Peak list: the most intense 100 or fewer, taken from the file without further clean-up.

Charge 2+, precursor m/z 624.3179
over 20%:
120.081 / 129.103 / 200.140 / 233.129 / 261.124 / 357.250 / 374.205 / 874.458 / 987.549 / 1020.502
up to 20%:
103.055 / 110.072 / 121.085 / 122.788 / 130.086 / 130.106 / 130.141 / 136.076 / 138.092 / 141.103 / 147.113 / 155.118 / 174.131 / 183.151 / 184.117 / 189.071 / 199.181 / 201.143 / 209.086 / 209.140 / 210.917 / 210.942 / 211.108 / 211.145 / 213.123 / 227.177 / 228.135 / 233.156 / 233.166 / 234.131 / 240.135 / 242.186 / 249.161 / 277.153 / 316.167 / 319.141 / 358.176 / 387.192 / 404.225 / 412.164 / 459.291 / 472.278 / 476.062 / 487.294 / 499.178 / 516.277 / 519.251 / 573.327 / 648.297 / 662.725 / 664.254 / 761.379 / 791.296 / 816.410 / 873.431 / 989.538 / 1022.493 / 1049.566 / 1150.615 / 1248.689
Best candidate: NLFGNETDPIK
Match confidence: 99%
Elemental formula: C55H86N14O19
Precursor mass error: +1.5 ppm
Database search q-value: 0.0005
Neutral mass: 1246.621 Da
Explained peaks: 147.113 y1 | 357.250 y3 | 472.278 y4 | 573.327 y5 | 816.410 y7 | 873.431 y8 | 1020.502 y9 | 228.135 b2 | 129.103 y1-H2O | 130.086 y1-NH3 | 242.186 y2-H2O | 211.108 b2-NH3 | 358.176 b3-NH3 | 200.140 a2 | 319.141 int. FGN | 120.081 immonium F | 121.085 immonium F 13C | 130.106 y1-H2O 13C | 201.143 a2 13C

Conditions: Source species: Bacillus subtilis subsp. subtilis str. 168. Sample details: strain: 168. Proteins were cut into peptides with trypsin. Source instrument: Q Exactive.